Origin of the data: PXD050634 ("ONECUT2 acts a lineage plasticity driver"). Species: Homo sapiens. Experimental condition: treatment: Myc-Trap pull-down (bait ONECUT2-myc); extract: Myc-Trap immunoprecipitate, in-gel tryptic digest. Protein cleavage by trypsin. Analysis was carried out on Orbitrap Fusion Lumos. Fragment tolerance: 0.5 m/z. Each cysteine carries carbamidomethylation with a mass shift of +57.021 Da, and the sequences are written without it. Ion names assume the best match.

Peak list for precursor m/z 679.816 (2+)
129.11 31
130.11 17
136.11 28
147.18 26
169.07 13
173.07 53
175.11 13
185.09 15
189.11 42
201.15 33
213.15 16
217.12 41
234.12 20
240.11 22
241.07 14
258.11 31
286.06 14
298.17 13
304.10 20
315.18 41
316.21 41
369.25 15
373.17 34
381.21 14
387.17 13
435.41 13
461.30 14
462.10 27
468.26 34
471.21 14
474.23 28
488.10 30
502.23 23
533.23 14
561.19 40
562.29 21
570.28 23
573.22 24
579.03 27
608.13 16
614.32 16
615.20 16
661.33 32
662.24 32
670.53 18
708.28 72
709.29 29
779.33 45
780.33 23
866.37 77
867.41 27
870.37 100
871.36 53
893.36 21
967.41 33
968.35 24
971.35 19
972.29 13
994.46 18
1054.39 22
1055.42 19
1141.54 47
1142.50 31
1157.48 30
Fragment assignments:
y1 175.11
a2 189.11
b2 217.12
y2-H2O 258.11
b3-H2O 286.06
b3 304.10
y3 373.17
y4 474.23
y5 561.19
b6 579.03
p-H2O++ 670.53
y6 708.28
y6 isotope 709.29
y7 779.33
y7 isotope 780.33
y8 866.37
y8 isotope 867.41
y9 967.41
y9 isotope 968.35
y10 1054.39
y10 isotope 1055.42
y11 1141.54
y11 isotope 1142.50
Proposed peptide: SESSTSAFSTPTR with an M+1 precursor, highly likely, 90%
Mods: none | Chemical formula: C55H88N16O24 | Observed mass: 1357.617 Da (M+1 peak) | Order taken from the database: S1-E2, P11-T12